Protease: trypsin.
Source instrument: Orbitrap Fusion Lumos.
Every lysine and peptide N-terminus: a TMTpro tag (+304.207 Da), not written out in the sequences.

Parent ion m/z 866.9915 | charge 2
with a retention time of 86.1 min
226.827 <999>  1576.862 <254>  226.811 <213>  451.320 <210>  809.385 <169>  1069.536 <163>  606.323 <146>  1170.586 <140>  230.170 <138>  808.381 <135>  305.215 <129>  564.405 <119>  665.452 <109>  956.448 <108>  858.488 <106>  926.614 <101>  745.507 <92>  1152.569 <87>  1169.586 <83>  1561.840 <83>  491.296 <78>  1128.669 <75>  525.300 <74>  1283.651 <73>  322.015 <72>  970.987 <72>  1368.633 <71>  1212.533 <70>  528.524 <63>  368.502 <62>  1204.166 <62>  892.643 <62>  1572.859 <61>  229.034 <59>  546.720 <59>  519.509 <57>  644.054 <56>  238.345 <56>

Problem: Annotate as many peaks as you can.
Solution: 451.32 -> y1+ | 564.41 -> y2+ | 665.45 -> y3+ | 491.30 -> b1+ | 606.32 -> b2+ | 808.38 -> b4+ | 1169.59 -> b7+ | 858.49 -> precursor-NH3++ | 305.22 -> whole tag

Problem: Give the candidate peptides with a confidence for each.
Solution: WDSDFLTLK
Match confidence: 99%
Also possible: none

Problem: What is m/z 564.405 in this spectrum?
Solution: The signal at m/z 564.405 is annotated y2+: the last 2 residues (LK), charge 1+.

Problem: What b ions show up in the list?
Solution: b1, b2, b4 and b7.

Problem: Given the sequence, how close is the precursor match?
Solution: The theoretical value, m/z 866.9919, yields a relative error of -0.5 ppm.